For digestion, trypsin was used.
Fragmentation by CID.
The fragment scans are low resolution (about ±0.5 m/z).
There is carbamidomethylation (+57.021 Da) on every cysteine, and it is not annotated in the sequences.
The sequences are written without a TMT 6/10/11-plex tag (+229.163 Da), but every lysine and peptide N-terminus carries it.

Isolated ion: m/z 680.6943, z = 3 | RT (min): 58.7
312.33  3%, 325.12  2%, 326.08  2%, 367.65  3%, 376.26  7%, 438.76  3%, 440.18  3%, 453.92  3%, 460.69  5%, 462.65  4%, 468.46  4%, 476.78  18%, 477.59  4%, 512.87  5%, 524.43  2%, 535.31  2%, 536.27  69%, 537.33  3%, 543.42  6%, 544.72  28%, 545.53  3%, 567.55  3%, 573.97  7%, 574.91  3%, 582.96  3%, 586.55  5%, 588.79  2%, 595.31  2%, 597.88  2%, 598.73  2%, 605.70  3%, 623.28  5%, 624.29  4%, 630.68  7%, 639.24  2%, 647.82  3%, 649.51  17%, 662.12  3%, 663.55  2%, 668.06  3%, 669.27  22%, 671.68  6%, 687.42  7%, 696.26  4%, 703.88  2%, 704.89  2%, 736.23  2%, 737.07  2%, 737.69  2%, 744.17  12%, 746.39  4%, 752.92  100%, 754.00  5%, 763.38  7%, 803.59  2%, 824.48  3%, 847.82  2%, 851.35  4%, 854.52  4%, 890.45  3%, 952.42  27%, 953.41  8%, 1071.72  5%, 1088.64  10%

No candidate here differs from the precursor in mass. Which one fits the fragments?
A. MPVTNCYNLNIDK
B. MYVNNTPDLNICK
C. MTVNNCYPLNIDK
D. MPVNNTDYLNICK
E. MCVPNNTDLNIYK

(B)
b and y ions matched in the spectrum: 1 for A, 14 for B, 2 for C, 7 for D and 4 for E.

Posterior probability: 99%
Labelled peaks:
376.26 y1
476.78 b6++
536.27 y2
537.33 y2 13C
544.72 y7++
595.31 a3
623.28 b3
649.51 y3
744.17 b11-H2O++
746.39 y4-NH3
752.92 b11++
763.38 y4
851.35 b5
952.42 b6
953.41 b6 13C
1088.64 y7